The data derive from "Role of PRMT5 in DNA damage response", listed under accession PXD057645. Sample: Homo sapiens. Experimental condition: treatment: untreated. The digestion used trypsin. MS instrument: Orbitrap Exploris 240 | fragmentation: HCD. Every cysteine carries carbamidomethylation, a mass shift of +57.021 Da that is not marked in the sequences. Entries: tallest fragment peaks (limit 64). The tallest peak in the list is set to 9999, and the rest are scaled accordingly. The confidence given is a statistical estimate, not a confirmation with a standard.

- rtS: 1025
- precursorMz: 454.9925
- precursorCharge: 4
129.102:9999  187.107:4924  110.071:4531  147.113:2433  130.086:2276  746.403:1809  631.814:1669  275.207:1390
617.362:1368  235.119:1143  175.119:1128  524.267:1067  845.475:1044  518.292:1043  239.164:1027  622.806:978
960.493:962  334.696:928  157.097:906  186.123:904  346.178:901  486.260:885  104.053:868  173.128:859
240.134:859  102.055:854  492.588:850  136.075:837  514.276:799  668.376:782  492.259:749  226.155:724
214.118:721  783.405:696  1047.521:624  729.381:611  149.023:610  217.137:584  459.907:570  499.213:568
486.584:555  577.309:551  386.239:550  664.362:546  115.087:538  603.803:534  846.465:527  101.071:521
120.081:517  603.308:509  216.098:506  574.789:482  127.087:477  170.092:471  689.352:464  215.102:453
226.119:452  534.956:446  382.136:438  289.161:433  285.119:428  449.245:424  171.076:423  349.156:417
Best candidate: DVKPHNVMIDHQQKK (confident)
Mods: none | Chemical formula: C78H129N25O23S | Calculated mass: 1815.9414 Da | Precursor mass error: -0.3 ppm | Intensity explained: 53% | Protein match: Casein kinase II subunit alpha' (CSNK2A2, P19784) | Location: 157-171
Fragment matches: 147.113 = y1+, 275.207 = y2+, 668.376 = y5+, 334.696 = y5++, 783.405 = y6+, 514.276 = y8++, 689.352 = y11++, 459.907 = y11+++, 492.259 = y12+++, 534.956 = y13+++, 215.102 = b2+, 577.309 = b5+, 289.161 = b5++, 346.178 = b6++, 129.102 = y1-H2O+, 130.086 = y1-NH3+, 386.239 = y3-NH3+, 729.381 = y12-NH3++, 187.107 = a2+, 101.071 = immonium Q, 104.053 = immonium M, 110.071 = immonium H